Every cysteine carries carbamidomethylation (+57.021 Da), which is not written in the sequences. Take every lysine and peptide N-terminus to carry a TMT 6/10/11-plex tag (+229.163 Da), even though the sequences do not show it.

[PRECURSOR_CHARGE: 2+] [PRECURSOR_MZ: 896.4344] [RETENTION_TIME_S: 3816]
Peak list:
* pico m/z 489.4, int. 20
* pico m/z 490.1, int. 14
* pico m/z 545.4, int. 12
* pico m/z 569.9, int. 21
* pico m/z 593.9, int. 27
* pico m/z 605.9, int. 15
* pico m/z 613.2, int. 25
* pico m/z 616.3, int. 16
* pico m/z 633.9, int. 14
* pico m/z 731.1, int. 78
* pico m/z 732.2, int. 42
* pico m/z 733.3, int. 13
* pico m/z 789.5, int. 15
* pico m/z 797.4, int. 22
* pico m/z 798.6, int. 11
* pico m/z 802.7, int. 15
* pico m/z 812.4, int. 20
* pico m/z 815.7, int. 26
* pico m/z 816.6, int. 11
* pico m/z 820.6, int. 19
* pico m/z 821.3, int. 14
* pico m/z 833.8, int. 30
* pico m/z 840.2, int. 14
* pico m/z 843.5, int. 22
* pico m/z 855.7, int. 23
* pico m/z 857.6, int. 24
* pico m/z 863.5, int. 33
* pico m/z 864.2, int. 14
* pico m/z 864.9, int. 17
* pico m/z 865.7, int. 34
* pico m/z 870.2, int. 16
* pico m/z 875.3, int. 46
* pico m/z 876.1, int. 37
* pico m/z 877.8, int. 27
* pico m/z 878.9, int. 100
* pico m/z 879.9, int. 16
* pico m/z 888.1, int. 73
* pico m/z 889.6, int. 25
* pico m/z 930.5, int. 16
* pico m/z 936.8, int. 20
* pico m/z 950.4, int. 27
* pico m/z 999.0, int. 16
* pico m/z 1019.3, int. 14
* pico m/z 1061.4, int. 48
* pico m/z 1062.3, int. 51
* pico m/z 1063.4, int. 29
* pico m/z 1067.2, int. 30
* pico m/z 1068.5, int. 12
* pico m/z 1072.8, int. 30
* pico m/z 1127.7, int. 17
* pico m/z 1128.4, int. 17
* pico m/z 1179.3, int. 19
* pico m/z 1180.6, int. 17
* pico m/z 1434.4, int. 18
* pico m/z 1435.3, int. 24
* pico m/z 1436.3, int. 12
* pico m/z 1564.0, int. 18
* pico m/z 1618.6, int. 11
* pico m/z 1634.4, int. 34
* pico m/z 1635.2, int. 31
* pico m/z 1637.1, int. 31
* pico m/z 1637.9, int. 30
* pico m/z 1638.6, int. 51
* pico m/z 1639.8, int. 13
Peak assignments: nothing assigned
Top hit: none found

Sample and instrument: Species in the dataset: Homo sapiens and Mus musculus. The sample: material: hippocampus; tmt channels: Ubqln2 knockout and wild type littermates mixed; method: TMT10-plex SPS-MS3, Orbitrap Fusion; fraction: 8. Protein digestion was performed with trypsin. For these spectra the fragmentation method was CID. Fragment tolerance: 0.5 m/z.